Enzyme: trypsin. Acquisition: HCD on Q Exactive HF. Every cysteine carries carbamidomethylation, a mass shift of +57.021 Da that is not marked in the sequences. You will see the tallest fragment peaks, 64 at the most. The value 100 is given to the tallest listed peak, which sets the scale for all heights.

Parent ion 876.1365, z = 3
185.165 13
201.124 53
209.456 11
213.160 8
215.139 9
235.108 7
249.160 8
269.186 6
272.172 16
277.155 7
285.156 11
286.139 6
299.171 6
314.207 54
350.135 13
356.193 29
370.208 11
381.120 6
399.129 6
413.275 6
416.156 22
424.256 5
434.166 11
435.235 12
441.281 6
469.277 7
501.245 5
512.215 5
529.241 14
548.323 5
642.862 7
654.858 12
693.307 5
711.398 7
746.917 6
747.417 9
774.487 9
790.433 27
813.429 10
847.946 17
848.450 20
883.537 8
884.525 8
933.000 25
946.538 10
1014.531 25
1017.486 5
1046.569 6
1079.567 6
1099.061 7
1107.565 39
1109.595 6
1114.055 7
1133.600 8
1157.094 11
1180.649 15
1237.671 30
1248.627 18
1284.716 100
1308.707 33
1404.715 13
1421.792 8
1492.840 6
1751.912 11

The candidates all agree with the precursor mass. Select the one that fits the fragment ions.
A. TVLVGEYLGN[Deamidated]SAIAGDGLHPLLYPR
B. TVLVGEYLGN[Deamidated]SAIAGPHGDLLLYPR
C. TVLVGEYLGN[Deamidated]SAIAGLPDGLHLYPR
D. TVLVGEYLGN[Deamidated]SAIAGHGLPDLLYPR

Pick B, TVLVGEYLGN[Deamidated]SAIAGPHGDLLLYPR. Matched b and y ion counts: 21 for A, 23 for B, 21 for C and 21 for D.

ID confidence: 99%
Annotated peaks: b3 (314.207); b2 (201.124); y21^2+ (1107.565); y12 (1308.707); y11 (1237.671); y15^2+ (790.433); y19^2+ (1014.531); y18^2+ (933.000); y16^2+ M+1 (848.450); y16^2+ (847.946); y2 (272.172); y10 (1180.649); internal-GEY (350.135); internal-VL-CO (185.165); y12^2+ (654.858); y3 (435.235); y17 (1751.912); y22^2+ (1157.094); y8 (946.538); y6 (774.487); y14^2+ M+1 (747.417); internal-VL (213.160); y13 (1421.792); internal-YL-CO (249.160); internal-YL (277.155); y13^2+ (711.398); internal-VGE (286.139); y14^2+ (746.917); b4 (413.275); y14 (1492.840); y4 (548.323)